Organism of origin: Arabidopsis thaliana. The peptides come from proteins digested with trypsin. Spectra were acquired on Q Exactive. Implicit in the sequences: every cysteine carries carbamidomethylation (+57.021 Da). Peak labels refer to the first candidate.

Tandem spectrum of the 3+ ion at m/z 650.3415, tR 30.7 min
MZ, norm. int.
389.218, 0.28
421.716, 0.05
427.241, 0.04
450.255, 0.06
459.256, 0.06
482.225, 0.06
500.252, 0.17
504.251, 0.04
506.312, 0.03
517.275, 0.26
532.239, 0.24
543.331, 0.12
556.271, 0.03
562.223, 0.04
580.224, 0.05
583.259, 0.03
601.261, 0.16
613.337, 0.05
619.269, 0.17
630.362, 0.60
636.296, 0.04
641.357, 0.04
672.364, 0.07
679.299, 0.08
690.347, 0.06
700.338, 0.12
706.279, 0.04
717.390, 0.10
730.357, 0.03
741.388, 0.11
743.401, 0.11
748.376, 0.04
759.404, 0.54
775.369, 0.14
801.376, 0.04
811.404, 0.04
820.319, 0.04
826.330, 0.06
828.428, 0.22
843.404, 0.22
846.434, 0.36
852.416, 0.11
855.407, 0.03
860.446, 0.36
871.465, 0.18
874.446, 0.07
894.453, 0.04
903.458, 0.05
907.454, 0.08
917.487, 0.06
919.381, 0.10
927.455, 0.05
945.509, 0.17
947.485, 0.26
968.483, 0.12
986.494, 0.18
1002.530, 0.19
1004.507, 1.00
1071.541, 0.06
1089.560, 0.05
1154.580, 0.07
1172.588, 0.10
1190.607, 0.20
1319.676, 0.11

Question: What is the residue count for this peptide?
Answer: The peptide has 19 residues.

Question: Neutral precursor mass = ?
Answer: Taking the proton mass 1.00728 off the m/z and then multiplying by 3 gives 1948.003 Da.

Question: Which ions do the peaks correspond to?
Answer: {"389.218": "y4+", "517.275": "y5+", "860.446": "y8+", "947.485": "y9+", "1004.507": "y10+", "630.362": "b6+", "759.404": "b7+", "846.434": "b8+", "945.509": "b9+", "1002.530": "b10+", "1089.560": "b11+", "1190.607": "b12+", "500.252": "y5-NH3+", "421.716": "y8-H2O++", "986.494": "y10-H2O+", "775.369": "y15-H2O++", "852.416": "y17-H2O++", "613.337": "b6-NH3+", "741.388": "b7-H2O+", "828.428": "b8-H2O+", "1071.541": "b11-H2O+", "1172.588": "b12-H2O+", "532.239": "internal PGTFE"}

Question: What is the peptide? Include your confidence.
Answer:
  VKPGTFESVGSTELQNAGK: 0.99

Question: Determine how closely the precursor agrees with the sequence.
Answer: With a calculated m/z of 650.3373, the error comes to +6.4 ppm.

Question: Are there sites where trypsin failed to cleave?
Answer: No missed cleavages.